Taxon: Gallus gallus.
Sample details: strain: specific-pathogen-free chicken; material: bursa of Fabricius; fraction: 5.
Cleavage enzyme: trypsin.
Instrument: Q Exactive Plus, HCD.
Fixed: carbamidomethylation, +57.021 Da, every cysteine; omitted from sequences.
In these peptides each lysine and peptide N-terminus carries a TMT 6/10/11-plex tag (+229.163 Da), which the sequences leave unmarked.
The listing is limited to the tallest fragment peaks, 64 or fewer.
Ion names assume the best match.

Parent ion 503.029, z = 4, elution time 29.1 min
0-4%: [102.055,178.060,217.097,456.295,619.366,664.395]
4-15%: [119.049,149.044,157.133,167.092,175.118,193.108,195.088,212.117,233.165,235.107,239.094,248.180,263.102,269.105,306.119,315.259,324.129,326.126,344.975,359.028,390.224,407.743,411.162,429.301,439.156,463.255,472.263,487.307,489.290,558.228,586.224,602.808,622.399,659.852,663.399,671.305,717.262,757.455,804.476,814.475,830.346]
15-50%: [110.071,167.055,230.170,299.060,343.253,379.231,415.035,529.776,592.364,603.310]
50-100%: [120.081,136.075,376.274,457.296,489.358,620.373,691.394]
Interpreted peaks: {"376.274": "y1", "489.358": "y2", "757.455": "y4", "379.231": "y4++", "814.475": "y5", "407.743": "y5++", "472.263": "y6++", "529.776": "y7++", "603.310": "y8++", "659.852": "y9++", "343.253": "b1", "457.296": "b2", "691.394": "b4", "804.476": "b5", "463.255": "y6-H2O++", "315.259": "a1", "429.301": "a2", "592.364": "a3", "663.399": "a4", "167.092": "internal-GH-CO", "195.088": "internal-GH", "235.107": "internal-YA", "263.102": "internal-FD", "269.105": "internal-HM", "306.119": "internal-EGH-H2O", "324.129": "internal-EGH", "326.126": "internal-GHM", "439.156": "internal-DEGH", "102.055": "immonium E", "110.071": "immonium H", "120.081": "immonium F", "136.075": "immonium Y", "230.170": "intact tag"}
First choice: LNYAIFDEGHMLK, almost certain
Molecular formula: C87[13C]8H147N19[15N]2O24S; Monoisotopic mass: 2008.0858 Da; Explained intensity: 71%; Bonds covered: 10 of 12; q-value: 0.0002; Measured neutral mass: 2008.087 Da